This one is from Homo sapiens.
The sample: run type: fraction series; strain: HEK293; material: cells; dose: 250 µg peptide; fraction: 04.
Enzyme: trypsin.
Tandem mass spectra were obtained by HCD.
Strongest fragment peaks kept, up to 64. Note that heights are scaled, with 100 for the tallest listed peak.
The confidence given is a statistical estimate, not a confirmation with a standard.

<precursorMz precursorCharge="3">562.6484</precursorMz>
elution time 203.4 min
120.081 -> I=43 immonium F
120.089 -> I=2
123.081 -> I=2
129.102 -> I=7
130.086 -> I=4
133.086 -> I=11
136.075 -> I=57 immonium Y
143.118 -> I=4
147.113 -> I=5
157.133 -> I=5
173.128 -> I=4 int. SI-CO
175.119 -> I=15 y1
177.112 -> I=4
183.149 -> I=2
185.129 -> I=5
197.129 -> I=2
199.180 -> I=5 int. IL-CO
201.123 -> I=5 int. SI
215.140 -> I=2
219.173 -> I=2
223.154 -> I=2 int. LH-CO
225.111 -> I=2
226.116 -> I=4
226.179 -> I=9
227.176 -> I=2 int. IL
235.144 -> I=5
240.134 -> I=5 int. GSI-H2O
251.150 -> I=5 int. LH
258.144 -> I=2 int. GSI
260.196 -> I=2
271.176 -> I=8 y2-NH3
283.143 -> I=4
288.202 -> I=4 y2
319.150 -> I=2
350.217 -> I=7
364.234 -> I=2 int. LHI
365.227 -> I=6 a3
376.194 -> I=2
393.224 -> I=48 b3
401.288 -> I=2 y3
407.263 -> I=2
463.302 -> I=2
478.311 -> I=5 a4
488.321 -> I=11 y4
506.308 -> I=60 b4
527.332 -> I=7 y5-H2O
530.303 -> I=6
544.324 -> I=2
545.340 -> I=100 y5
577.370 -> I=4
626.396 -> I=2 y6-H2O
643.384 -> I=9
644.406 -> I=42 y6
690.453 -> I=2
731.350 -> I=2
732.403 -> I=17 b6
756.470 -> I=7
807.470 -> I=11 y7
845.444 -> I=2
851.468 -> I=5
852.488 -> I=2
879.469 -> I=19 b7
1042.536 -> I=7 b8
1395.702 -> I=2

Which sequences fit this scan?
{"(+43.01)-VLHIPEFYVGSILR": 0.99}

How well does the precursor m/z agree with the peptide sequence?
Using the theoretical m/z of 562.6506, one obtains an error of -4.0 ppm.

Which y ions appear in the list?
y1, y2, y3, y4, y5, y6 and y7.